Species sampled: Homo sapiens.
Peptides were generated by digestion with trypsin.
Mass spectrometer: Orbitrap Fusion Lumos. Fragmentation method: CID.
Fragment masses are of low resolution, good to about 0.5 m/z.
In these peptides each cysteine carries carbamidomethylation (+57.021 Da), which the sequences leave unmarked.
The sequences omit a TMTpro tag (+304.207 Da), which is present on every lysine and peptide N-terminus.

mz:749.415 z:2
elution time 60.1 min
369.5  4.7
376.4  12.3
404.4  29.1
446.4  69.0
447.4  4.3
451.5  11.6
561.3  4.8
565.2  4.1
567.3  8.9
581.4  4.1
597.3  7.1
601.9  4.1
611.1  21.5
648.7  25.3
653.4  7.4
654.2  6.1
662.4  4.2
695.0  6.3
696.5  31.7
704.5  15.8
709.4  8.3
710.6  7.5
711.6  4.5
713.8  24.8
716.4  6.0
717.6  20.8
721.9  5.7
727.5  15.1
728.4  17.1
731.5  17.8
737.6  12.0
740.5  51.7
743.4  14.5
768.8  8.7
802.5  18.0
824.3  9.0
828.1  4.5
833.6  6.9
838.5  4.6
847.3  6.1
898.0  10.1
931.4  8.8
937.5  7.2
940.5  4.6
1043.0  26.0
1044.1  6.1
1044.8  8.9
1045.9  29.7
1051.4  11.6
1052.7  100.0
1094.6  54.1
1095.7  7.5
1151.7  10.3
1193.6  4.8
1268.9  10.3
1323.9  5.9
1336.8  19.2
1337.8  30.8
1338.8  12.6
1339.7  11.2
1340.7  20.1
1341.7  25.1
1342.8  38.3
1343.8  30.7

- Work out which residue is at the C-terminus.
  Arginine, R.

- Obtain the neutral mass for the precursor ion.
  Using (m/z − 1.00728) × 2, the mass is 1496.815 Da.

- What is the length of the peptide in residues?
  It has 10 residues.

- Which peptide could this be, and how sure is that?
  #1 VYEQLDVTAR [0.99]

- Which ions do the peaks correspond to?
  b6 1052.7; y4 446.4; y9 1094.6; precursor-H2O++ 740.5; b3 696.5; b1 404.4; y7 802.5; a1 376.4; b7 1151.7; y8 931.4; y9 iso1 1095.7; b5 937.5; b9 1323.9; y5 561.3; y4 iso1 447.4

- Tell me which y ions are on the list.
  y4, y5, y7, y8 and y9.

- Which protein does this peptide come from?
  Cerebellar degeneration-related protein 2 (CDR2, Q01850), residues 83 to 92.

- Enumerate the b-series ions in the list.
  b1, b3, b5, b6, b7 and b9.